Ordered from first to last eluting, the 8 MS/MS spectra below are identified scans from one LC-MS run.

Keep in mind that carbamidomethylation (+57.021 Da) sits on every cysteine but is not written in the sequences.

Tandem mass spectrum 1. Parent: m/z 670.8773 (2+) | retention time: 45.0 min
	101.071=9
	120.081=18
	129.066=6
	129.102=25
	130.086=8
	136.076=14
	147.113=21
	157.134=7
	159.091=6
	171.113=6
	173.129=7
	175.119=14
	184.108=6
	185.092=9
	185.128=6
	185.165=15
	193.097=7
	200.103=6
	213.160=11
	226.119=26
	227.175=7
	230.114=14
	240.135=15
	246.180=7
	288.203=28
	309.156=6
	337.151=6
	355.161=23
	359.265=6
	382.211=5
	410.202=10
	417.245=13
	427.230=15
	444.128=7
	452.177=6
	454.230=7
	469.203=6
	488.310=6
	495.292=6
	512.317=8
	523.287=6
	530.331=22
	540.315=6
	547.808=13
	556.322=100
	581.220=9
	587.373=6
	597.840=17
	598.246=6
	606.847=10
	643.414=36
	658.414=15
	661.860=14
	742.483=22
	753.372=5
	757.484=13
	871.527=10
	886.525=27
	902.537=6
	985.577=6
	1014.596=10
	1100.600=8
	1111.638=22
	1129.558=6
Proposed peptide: GATPQEVAVELVK, 99%
Elemental formula: C59H101N15O20; Bonds covered: 10 of 12; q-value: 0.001
Peak identities: {"556.322": "y10 2+", "886.525": "y8", "226.119": "PQ internal", "129.102": "y1-H2O", "355.161": "PQE internal", "1111.638": "y10", "147.113": "y1", "597.840": "y11-H2O 2+", "185.165": "LV-CO internal", "658.414": "y6", "230.114": "b3", "547.808": "y10-NH3 2+", "757.484": "y7", "213.160": "LV internal", "606.847": "y11 2+", "101.071": "a2", "130.086": "y1-NH3", "454.230": "PQEV internal", "246.180": "y2", "129.066": "b2", "171.113": "VA internal", "587.373": "y5", "337.151": "PQE-H2O internal", "488.310": "y4", "309.156": "b4-H2O", "359.265": "y3"}

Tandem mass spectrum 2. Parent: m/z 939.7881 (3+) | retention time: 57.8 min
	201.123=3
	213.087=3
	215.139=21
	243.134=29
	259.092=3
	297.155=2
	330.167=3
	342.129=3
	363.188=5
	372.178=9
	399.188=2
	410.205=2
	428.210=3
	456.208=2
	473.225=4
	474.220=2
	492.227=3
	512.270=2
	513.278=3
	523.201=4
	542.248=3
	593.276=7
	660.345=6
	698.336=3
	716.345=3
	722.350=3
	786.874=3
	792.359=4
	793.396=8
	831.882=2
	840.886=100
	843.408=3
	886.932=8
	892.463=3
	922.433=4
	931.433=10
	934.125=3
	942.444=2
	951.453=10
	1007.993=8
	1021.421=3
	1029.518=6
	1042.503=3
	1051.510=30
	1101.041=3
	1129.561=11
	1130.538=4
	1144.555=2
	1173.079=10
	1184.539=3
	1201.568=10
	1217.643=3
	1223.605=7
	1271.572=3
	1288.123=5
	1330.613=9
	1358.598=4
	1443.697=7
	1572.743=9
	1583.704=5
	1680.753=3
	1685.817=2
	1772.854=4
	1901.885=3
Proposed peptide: LEETSGVSIESIEIEGDHVSITETDK, 99%
Elemental formula: C118H193N29O50; Bonds covered: 21 of 25; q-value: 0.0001
Peak identities: {"1051.510": "y19 2+", "243.134": "b2", "215.139": "a2", "1129.561": "y21 2+", "1173.079": "y22 2+", "951.453": "y17 2+", "1201.568": "y11", "1330.613": "y12", "372.178": "b3", "1572.743": "y14", "793.396": "y7", "886.932": "y16 2+", "1007.993": "y18 2+", "1223.605": "y23 2+", "593.276": "y5", "1443.697": "y13", "1029.518": "y9", "1288.123": "y24 2+", "363.188": "y3", "1772.854": "y16", "473.225": "b4", "892.463": "y8", "1101.041": "y20 2+", "786.874": "y14 2+", "492.227": "y4", "330.167": "SIE internal", "843.408": "y15 2+", "201.123": "SI internal", "934.125": "p-NH3 3+", "1901.885": "y17", "259.092": "EE internal", "716.345": "b7", "1042.503": "y19-H2O 2+", "722.350": "y13 2+", "698.336": "b7-H2O", "542.248": "b5-H2O", "1184.539": "y11-NH3", "474.220": "y4-H2O", "1144.555": "y10", "1685.817": "y15", "942.444": "y17-H2O 2+"}

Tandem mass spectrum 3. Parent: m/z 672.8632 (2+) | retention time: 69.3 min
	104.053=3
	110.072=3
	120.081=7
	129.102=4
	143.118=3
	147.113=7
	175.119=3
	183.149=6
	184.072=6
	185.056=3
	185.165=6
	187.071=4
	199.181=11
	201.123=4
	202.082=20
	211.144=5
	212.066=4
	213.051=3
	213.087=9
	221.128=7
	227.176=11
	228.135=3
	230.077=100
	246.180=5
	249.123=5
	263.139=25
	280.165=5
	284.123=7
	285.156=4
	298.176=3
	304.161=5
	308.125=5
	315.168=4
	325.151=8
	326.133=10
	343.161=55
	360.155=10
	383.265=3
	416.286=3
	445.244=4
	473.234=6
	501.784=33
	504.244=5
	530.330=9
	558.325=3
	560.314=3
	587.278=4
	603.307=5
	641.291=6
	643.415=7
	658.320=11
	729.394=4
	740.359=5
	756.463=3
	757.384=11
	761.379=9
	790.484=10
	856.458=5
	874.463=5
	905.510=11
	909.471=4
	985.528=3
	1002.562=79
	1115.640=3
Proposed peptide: NDLPDFINAVVK, 99%
Elemental formula: C61H97N15O19; Bonds covered: 9 of 11; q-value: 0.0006
Peak identities: {"230.077": "b2", "1002.562": "y9", "343.161": "b3", "501.784": "y9 2+", "202.082": "a2", "658.320": "PDFINA internal", "905.510": "y8", "326.133": "b3-NH3", "790.484": "y7", "360.155": "PDF internal", "530.330": "y5", "213.087": "PD internal", "325.151": "b3-H2O", "120.081": "immonium F", "643.415": "y6", "147.113": "y1", "183.149": "LP-CO internal", "246.180": "y2", "211.144": "LP internal", "315.168": "a3", "587.278": "PDFIN internal", "212.066": "b2-H2O", "285.156": "NAV internal", "129.102": "y1-H2O", "213.051": "b2-NH3", "416.286": "y4", "558.325": "y10 2+", "1115.640": "y10", "228.135": "IN internal", "985.528": "y9-NH3"}

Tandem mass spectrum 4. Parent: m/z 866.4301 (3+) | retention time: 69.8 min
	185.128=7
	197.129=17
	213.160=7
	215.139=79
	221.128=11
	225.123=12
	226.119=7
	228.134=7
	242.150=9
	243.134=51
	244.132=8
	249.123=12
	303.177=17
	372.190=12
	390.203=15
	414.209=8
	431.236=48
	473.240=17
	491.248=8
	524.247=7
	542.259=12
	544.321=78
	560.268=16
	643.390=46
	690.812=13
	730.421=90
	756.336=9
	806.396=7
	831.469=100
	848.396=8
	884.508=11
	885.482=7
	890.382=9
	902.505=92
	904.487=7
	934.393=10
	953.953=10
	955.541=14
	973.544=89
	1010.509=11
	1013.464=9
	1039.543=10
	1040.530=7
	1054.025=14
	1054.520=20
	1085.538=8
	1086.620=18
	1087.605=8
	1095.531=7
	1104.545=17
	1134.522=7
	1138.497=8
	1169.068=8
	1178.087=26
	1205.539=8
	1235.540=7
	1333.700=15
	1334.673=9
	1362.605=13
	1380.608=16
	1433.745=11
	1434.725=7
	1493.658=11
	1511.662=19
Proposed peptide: EIFTSLDDDKTDMLAATSVLQQR, 99%
Elemental formula: C110H181N29O41S; Bonds covered: 17 of 22; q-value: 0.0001
Peak identities: {"831.469": "y7", "902.505": "y8", "730.421": "y6", "973.544": "y9", "215.139": "a2", "544.321": "y4", "243.134": "b2", "431.236": "y3", "643.390": "y5", "1178.087": "y21 2+", "1054.520": "y19 2+ iso1", "1511.662": "b13", "1086.620": "y10", "303.177": "y2", "473.240": "b4-H2O", "1104.545": "y20 2+", "1380.608": "b12", "560.268": "b5-H2O", "390.203": "b3", "1054.025": "y19 2+", "955.541": "y9-H2O", "690.812": "b12 2+", "1362.605": "b12-H2O", "249.123": "FT internal", "225.123": "b2-H2O", "372.190": "b3-H2O", "1010.509": "y18 2+", "1433.745": "y13", "221.128": "FT-CO internal", "1493.658": "b13-H2O", "953.953": "y17 2+", "242.150": "LQ internal", "756.336": "b13 2+", "1169.068": "y21-H2O 2+", "244.132": "DK internal", "848.396": "b15 2+", "491.248": "b4", "414.209": "y3-NH3", "885.482": "y8-NH3", "1095.531": "y20-H2O 2+", "806.396": "b7", "185.128": "LA internal", "213.160": "VL internal"}

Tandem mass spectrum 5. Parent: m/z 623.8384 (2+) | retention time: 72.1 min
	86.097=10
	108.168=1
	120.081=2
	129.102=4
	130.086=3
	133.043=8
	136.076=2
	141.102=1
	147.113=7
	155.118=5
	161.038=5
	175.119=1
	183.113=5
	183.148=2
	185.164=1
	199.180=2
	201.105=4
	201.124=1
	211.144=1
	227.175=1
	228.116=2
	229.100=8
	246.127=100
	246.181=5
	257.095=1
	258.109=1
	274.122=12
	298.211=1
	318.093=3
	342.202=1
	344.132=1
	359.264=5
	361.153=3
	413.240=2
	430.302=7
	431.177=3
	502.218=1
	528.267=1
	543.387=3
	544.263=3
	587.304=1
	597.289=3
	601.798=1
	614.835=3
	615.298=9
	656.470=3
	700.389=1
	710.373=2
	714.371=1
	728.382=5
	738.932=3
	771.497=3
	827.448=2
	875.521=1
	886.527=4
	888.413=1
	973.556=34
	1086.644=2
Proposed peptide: CISDDLLALVK, 99%
Elemental formula: C54H95N13O18S; Bonds covered: 10 of 10; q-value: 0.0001
Peak identities: {"246.127": "a2", "973.556": "y9", "274.122": "b2", "86.097": "immonium L/I", "133.043": "a1", "430.302": "y4", "147.113": "y1", "359.264": "y3", "246.181": "y2", "183.113": "IS-H2O internal", "886.527": "y8", "129.102": "y1-H2O", "771.497": "y7", "431.177": "ISDD internal", "543.387": "y5", "656.470": "y6", "361.153": "b3", "614.835": "p-H2O 2+", "318.093": "SDD internal", "130.086": "y1-NH3", "413.240": "DLLA internal", "1086.644": "y10", "199.180": "LL-CO internal", "298.211": "LLA internal", "201.124": "IS internal", "342.202": "DLL internal", "227.175": "LL internal", "888.413": "b8"}

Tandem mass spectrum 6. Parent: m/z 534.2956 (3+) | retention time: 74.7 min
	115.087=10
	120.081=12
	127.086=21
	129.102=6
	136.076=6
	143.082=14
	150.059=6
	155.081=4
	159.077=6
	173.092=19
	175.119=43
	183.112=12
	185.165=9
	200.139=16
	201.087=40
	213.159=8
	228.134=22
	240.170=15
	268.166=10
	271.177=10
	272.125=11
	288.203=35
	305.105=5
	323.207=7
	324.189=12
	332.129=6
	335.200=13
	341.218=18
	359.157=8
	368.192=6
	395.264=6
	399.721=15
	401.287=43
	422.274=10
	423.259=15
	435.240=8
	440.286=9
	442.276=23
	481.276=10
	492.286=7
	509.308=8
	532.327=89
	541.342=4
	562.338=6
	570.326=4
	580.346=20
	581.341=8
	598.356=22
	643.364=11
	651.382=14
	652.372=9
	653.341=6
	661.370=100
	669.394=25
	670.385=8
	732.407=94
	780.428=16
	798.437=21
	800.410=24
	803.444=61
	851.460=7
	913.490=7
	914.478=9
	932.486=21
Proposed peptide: QVLVSAAEAAEMILR, 99%
Elemental formula: C69H121N19O22S; Bonds covered: 12 of 14; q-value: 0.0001
Peak identities: {"661.370": "y5", "732.407": "y6", "532.327": "y4", "803.444": "y7", "175.119": "y1", "401.287": "y3", "201.087": "AE internal", "288.203": "y2", "669.394": "b7", "228.134": "b2", "598.356": "b6", "798.437": "b8", "932.486": "y8", "580.346": "b6-H2O", "173.092": "AE-CO internal", "341.218": "b3", "780.428": "b8-H2O", "200.139": "a2", "423.259": "b4-NH3", "651.382": "b7-H2O", "143.082": "AA internal", "324.189": "b3-NH3", "272.125": "AAE internal", "643.364": "y5-H2O", "271.177": "y2-NH3", "422.274": "b4-H2O", "115.087": "AA-CO internal", "652.372": "b7-NH3", "185.165": "VL-CO internal", "914.478": "y8-H2O", "440.286": "b4", "213.159": "VL internal", "509.308": "b5-H2O", "359.157": "SAAE internal", "851.460": "b9-H2O", "323.207": "b3-H2O", "332.129": "AEM internal", "159.077": "SA internal"}

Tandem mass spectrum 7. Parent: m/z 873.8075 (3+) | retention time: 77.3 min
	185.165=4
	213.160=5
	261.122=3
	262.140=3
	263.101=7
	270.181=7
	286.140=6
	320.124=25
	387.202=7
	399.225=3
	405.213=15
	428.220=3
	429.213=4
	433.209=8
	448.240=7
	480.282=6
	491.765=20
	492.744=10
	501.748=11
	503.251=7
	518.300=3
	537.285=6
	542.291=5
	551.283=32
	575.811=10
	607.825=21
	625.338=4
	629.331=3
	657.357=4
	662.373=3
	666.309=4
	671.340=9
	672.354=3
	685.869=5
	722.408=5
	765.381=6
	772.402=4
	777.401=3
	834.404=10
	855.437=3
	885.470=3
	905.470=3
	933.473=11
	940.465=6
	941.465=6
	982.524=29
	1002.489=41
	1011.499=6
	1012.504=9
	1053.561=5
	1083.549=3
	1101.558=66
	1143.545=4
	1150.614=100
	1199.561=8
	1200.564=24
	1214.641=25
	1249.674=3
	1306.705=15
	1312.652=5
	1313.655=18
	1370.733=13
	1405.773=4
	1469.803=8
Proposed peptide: KGPINDFTEVIVGVPAPYLEYVAK, 99%
Elemental formula: C124H191N27O35; Bonds covered: 12 of 23; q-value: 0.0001
Peak identities: {"1150.614": "y10", "1101.558": "b10", "1002.489": "b9", "551.283": "b10 2+", "982.524": "y8", "1214.641": "b11", "607.825": "b11 2+", "491.765": "y8 2+", "1306.705": "y12", "1370.733": "b13", "501.748": "b9 2+", "492.744": "b9-H2O 2+", "575.811": "y10 2+", "671.340": "PAPYLE internal", "1469.803": "b14", "503.251": "PYLE internal", "270.181": "IVG internal", "765.381": "PYLEYV internal", "480.282": "y4", "1053.561": "y9", "685.869": "b13 2+", "722.408": "y6", "213.160": "VI internal", "657.357": "b12 2+", "666.309": "PYLEY internal", "185.165": "VI-CO internal", "1405.773": "y13", "429.213": "PAPY internal", "772.402": "b7", "1249.674": "y11", "261.122": "PY internal", "855.437": "b8-H2O", "1083.549": "b10-H2O", "885.470": "y7", "428.220": "b8-H2O 2+"}
Probable co-eluting peptide: FDGILGMAYDTISVDK (2+, m/z 872.93): y2 262.140, b2 263.101, b3 320.124, b4 433.209, y4 448.240, y6 662.373, y7 777.401, y8 940.465, y9 1011.499, y11 1199.561, y12 1312.652

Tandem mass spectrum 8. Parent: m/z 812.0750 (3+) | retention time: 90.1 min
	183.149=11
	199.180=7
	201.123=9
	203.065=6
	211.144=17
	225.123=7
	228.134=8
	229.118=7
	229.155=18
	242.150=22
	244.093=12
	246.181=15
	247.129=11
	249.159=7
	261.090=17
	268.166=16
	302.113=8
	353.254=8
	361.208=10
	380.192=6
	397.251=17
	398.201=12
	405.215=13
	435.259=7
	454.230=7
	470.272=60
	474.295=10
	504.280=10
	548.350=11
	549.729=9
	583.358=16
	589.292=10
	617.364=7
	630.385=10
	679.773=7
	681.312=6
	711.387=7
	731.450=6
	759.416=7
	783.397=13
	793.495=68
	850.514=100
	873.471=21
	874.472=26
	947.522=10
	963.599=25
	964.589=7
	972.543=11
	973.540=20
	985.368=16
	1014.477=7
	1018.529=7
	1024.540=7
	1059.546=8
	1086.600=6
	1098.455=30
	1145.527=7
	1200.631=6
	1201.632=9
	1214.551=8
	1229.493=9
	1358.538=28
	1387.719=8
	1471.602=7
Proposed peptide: YPSYMNNDLMELLGPLIPTPR, 90%
Elemental formula: C110H172N26O32S2; Bonds covered: 9 of 20; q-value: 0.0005
Peak identities: {"850.514": "y8", "793.495": "y7", "470.272": "y4", "1098.455": "b9", "1358.538": "b11", "963.599": "y9", "261.090": "ME internal", "211.144": "PL internal", "397.251": "y7 2+", "583.358": "y5", "268.166": "LGP internal", "985.368": "b8", "183.149": "PL-CO internal", "201.123": "DL-CO internal", "1229.493": "b10", "229.118": "DL internal"}

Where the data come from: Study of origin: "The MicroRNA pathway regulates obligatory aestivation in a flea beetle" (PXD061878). The sample material stems from Psylliodes chrysocephalus. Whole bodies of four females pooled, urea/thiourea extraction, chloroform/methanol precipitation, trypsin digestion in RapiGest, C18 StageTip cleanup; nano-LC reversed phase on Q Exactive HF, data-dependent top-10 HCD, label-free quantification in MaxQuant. Protease: trypsin. Fragmentation type: HCD.